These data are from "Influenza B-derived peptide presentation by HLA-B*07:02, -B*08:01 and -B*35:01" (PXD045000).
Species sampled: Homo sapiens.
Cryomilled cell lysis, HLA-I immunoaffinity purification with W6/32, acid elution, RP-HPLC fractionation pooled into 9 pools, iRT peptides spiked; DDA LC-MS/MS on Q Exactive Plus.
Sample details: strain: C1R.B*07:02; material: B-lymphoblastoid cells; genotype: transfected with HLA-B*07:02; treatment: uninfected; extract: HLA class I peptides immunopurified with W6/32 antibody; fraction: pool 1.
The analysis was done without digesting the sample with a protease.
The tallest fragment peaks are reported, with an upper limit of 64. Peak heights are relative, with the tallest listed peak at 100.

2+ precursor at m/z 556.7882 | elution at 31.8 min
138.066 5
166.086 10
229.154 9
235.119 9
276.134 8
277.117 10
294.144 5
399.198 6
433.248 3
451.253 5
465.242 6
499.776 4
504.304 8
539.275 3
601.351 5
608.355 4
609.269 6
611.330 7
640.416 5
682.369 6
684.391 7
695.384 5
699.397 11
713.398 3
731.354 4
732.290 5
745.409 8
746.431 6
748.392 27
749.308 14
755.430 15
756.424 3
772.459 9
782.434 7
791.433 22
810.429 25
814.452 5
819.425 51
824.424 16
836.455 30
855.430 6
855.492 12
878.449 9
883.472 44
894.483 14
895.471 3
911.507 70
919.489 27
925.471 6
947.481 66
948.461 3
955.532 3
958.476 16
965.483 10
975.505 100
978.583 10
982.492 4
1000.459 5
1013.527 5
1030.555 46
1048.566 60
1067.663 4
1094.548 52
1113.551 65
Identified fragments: 975.51: y8, 911.51: y8-CH4SO, 947.48: b8, 819.43: b7, 748.39: b6, 919.49: a8, 791.43: a7, 958.48: y8-NH3, 755.43: b7-CH4SO, 277.12: y2-NH3, 166.09: y1, 235.12: b2, 878.45: y7, 276.13: y2-H2O, 504.30: b4, 684.39: b6-CH4SO, 611.33: PRLPM[+15.9949] internal, 682.37: PRLPM[+15.9949]A internal, 465.24: b8-H2O²⁺, 609.27: y5, 814.45: y7-CH4SO, 294.14: y2, 601.35: b5
Ranked matches:
1. HPRLPM[+15.9949]AQF (99%)
Formula: C50H77N15O12S
Precursor error: +1.9 ppm
Cleavages seen: 7 of 8
Neutral mass: 1111.562 Da
Residues whose order the peaks leave open: R3-L4